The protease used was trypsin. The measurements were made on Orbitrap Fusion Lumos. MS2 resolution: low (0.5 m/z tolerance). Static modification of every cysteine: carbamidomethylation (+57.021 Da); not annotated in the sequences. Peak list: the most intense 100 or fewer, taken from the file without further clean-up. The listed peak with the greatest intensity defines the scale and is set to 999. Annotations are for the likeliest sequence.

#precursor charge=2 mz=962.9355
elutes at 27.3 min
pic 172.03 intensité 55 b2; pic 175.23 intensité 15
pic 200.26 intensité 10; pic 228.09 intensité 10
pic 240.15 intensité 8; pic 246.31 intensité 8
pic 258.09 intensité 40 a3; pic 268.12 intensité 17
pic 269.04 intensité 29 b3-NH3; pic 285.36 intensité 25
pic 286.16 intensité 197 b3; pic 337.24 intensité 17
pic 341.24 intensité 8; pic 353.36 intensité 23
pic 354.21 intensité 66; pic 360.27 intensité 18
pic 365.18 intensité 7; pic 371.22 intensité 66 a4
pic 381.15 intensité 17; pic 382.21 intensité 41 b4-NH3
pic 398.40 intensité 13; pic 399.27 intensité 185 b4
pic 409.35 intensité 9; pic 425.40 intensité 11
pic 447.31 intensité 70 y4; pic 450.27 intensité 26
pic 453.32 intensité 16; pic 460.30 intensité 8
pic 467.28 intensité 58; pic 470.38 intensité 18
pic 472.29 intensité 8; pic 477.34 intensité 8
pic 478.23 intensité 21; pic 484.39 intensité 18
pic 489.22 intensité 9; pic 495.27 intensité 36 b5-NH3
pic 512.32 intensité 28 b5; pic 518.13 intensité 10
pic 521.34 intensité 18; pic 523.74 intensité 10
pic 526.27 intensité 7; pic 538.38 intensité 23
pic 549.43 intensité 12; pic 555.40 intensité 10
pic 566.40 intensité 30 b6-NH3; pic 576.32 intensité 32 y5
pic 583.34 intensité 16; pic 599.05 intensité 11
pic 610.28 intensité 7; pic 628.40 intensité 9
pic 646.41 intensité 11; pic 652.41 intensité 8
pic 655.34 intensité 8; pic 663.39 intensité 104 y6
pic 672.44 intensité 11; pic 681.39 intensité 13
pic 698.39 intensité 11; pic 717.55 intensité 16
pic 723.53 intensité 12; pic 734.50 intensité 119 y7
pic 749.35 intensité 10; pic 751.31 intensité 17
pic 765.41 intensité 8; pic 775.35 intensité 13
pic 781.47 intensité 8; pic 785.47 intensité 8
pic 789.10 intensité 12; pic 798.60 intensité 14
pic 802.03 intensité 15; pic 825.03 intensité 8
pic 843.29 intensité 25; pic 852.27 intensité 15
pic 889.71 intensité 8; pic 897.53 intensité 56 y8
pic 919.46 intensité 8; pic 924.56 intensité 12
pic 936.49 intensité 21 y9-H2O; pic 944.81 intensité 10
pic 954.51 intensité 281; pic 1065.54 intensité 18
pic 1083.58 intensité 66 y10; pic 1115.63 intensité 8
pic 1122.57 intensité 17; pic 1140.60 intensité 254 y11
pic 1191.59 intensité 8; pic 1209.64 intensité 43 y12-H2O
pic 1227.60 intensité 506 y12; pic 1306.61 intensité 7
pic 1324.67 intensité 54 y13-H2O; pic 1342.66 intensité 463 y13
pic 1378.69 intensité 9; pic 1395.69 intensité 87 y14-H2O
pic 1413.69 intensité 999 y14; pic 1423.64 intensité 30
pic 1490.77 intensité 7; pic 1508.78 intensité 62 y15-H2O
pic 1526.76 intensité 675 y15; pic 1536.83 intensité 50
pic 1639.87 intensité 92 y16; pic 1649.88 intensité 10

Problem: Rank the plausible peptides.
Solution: NGNIIADSGEGYASESNAR
Confidence: 0.99

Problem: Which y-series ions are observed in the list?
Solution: y4, y5, y6, y7, y8, y10, y11, y12, y13, y14, y15 and y16.

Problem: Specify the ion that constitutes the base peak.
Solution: That peak, m/z 1413.69, is y14: the last 14 residues (ADSGEGYASESNAR), charge 1+.